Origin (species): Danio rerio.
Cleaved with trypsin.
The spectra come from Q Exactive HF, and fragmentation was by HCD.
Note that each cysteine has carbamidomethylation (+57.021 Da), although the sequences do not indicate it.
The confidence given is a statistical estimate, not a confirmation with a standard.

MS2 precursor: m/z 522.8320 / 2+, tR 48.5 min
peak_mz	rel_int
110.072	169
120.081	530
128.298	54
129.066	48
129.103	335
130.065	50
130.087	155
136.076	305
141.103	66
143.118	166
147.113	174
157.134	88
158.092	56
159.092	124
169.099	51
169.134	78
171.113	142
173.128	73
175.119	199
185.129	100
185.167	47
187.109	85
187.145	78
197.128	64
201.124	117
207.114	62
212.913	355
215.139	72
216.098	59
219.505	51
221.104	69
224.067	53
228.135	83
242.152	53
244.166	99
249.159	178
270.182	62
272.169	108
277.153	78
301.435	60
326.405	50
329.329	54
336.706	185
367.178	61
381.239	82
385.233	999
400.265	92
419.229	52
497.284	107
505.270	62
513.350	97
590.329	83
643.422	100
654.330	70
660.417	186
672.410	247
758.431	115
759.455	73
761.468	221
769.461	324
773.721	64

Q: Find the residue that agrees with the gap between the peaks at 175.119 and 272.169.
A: gap=97.050; residue=proline (P); residue mass=97.053

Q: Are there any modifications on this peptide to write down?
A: No modification to report.

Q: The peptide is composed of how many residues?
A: 9 residues long.

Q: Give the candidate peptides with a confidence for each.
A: {"LGLTFLKPR": "99%"}

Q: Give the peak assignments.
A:
immonium F: 120.081
a2: 143.118
y1-NH3: 158.092
b2: 171.113
y1: 175.119
y2: 272.169
y6^2: 381.239
y3: 400.265
internal-GLTF: 419.229
y4: 513.350
y5: 660.417
y6: 761.468

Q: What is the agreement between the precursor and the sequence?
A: Error in ppm: +0.3 (calculated m/z 522.8319).

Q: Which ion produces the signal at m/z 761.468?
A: The identity of the m/z 761.468 peak is y6: the last 6 residues (TFLKPR), charge 1+.

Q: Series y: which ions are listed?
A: y1, y2, y3, y4, y5 and y6.